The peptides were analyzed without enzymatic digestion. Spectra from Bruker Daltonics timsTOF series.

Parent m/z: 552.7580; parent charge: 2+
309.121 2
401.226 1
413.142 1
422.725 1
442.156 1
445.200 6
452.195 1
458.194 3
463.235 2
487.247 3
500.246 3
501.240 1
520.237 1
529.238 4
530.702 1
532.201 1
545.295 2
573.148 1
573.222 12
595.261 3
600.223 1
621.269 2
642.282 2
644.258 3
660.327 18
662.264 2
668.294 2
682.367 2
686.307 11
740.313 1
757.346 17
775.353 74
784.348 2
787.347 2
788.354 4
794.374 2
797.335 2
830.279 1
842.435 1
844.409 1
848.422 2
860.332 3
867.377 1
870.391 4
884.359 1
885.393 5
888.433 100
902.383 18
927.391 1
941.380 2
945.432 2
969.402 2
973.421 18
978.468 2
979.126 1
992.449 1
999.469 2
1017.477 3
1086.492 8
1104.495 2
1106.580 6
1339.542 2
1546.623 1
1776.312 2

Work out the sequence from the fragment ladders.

The precursor's neutral mass is 1103.501 Da, given m/z 552.7580 and charge 2+.

From the C-terminus, the y series, with water plus one proton (19.018) as its origin:
y(n) 545.295: +526.277 = an unresolved gap
y(n) 660.327: +115.032 = D
y(n) 775.353: +115.026 = D
y(n) 888.433: +113.080 = L/I
y(n) 1017.477: +129.044 = E
Final y -> MH+: 87.03 = S

b series, N-terminal residue first, counted from a proton (1.007):
b(n) 445.200: +444.193 = an unresolved gap
b(n) 787.347: +342.147 = an unresolved gap
b(n) 902.383: +115.036 = D
b(n) 973.421: +71.038 = A
What remains between the final b ion and the whole peptide (MH+, less water)? 113.08 = L/I

b 787.347 plus y 545.295 differs from the neutral mass plus two protons by 227.13 = a gap, perhaps A + R, or L/I + N, or Q + V

The steps fix SELDD[227.13 Da]DAL, where a mass stands for residues that they leave open. L = Leu or Ile.

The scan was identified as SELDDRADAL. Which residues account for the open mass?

227.13 = RA (calculated 227.138)
Total: 1103.509 Da calculated, 1103.501 Da from the precursor.

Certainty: 0.99
Fragment annotation:
545.295  y5
660.327  y6
775.353  y7
888.433  y8
1017.477  y9
445.200  b4
787.347  b7
902.383  b8
973.421  b9
757.346  y7-H2O
999.469  y9-H2O
500.246  y9-H2O²⁺
884.359  b8-H2O
945.432  a9
1104.495  precursor
458.194  int DDRA